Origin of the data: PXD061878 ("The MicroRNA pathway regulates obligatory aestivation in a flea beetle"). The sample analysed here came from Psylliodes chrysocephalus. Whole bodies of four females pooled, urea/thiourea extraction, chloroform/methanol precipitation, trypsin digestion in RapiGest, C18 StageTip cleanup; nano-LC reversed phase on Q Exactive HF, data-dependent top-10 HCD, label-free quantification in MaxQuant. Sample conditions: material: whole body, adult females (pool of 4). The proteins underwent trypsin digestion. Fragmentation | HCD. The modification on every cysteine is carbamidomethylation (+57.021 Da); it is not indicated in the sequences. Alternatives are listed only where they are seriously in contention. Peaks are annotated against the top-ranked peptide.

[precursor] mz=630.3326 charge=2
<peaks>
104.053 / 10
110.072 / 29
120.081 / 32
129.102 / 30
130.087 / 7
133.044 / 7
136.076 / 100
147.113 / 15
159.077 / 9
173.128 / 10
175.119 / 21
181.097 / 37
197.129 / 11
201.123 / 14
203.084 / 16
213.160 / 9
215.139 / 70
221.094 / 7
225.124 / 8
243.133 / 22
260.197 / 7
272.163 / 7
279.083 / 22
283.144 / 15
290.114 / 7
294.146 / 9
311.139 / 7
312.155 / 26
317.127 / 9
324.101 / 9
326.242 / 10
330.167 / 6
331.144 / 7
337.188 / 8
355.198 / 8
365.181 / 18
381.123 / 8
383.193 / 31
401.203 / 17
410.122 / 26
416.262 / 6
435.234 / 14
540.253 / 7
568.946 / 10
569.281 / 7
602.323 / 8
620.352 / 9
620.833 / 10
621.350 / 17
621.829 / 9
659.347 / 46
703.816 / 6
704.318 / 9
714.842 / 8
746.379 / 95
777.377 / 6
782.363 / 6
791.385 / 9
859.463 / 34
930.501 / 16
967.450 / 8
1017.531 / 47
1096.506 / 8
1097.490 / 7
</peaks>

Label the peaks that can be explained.
y1 = 175.119, y3 = 416.262, y5 = 602.323, y6 = 659.347, y7 = 746.379, y8 = 859.463, y9 = 930.501, y10 = 1017.531, b2 = 243.133, b3 = 330.167, b4 = 401.203, y7-NH3++ = 365.181, b2-H2O = 225.124, b3-H2O = 312.155, b4-H2O = 383.193, a2 = 215.139, int(SA) = 159.077, int(IS-CO) = 173.128, int(IS) = 201.123, int(ISA) = 272.163

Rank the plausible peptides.
EISALSGGELQR
Estimated probability: 99%
Alternatives: n/a

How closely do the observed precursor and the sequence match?
Referenced to the computed m/z of 630.3331, the error is -0.9 ppm.

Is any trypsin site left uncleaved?
No missed sites.